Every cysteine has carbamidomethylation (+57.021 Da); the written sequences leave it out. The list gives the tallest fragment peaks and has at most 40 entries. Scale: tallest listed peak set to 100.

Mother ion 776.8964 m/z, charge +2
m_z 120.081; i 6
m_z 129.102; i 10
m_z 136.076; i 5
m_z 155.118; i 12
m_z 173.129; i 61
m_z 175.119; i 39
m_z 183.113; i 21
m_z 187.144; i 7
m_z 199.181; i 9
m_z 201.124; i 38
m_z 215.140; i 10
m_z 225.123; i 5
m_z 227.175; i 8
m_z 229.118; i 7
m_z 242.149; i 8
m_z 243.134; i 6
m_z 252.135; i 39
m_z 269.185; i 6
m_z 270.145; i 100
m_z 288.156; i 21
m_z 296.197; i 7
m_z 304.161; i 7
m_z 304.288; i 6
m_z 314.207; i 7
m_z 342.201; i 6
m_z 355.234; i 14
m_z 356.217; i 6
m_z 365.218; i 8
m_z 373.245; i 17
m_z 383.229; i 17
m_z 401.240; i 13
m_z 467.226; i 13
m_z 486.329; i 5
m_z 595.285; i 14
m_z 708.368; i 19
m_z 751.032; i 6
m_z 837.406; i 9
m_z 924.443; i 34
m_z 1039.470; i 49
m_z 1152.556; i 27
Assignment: LSSLLDSELQYER, 99%
PTMs: none
Calculated mass: 1551.7781 Da
Cleavages seen: 11 of 12
Order not shown by the fragments: L1-S2
Assigned peaks:
m_z 120.081; i 6; ann ?
m_z 129.102; i 10; ann ?
m_z 136.076; i 5; ann immonium Y
m_z 155.118; i 12; ann ?
m_z 173.129; i 61; ann a2+
m_z 175.119; i 39; ann y1+
m_z 183.113; i 21; ann b2-H2O+
m_z 187.144; i 7; ann ?
m_z 199.181; i 9; ann int LL-CO
m_z 201.124; i 38; ann b2+
m_z 215.140; i 10; ann int EL-CO
m_z 225.123; i 5; ann int EL-H2O
m_z 227.175; i 8; ann int LL
m_z 229.118; i 7; ann int LD
m_z 242.149; i 8; ann int LQ
m_z 243.134; i 6; ann int EL
m_z 252.135; i 39; ann ?
m_z 269.185; i 6; ann ?
m_z 270.145; i 100; ann b3-H2O+
m_z 288.156; i 21; ann b3+
m_z 296.197; i 7; ann int SLL-H2O
m_z 304.161; i 7; ann y2+
m_z 304.288; i 6; ann ?
m_z 314.207; i 7; ann int SLL
m_z 342.201; i 6; ann int LLD
m_z 355.234; i 14; ann ?
m_z 356.217; i 6; ann ?
m_z 365.218; i 8; ann ?
m_z 373.245; i 17; ann a4+
m_z 383.229; i 17; ann b4-H2O+
m_z 401.240; i 13; ann b4+
m_z 467.226; i 13; ann y3+
m_z 486.329; i 5; ann ?
m_z 595.285; i 14; ann y4+
m_z 708.368; i 19; ann y5+
m_z 751.032; i 6; ann ?
m_z 837.406; i 9; ann y6+
m_z 924.443; i 34; ann y7+
m_z 1039.470; i 49; ann y8+
m_z 1152.556; i 27; ann y9+

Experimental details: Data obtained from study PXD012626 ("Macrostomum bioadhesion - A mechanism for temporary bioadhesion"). Sample origin: Macrostomum lignano. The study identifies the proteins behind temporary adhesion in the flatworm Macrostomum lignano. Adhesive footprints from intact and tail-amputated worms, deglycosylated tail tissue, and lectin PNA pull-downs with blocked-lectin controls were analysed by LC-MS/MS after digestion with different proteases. Sample conditions: strain: DV1. The proteins were cleaved with trypsin. MS/MS on Q Exactive, fragmentation by HCD.